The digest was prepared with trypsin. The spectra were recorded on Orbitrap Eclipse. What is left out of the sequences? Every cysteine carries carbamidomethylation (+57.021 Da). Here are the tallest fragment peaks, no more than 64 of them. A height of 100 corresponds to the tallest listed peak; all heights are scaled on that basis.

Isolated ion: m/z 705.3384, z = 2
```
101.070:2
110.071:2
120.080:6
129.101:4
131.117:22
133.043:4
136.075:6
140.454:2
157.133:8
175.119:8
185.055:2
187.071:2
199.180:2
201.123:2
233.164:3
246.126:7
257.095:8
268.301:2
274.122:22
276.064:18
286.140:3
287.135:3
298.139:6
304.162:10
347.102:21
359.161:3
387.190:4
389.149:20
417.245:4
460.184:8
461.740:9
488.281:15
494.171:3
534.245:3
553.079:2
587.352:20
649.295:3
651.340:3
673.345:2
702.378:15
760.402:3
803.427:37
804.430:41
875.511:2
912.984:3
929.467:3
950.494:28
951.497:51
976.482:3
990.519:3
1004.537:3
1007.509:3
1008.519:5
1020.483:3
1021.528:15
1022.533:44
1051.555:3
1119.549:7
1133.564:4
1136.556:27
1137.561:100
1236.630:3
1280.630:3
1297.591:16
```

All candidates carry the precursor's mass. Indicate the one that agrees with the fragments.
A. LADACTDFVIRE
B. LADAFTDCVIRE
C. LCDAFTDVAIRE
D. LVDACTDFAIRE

Answer: C

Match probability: 0.99
Peak labels:
- 120.080: imm F
- 133.043: imm C(cam)
- 246.126: a2+
- 274.122: b2+
- 286.140: internal-DVA
- 287.135: y2-NH3+
- 304.162: y2+
- 347.102: internal-CDA
- 387.190: internal-TDVA
- 389.149: b3+
- 417.245: y3+
- 460.184: b4+
- 488.281: y4+
- 494.171: internal-CDAF
- 587.352: y5+
- 702.378: y6+
- 803.427: y7+
- 950.494: y8+
- 1021.528: y9+
- 1136.556: y10+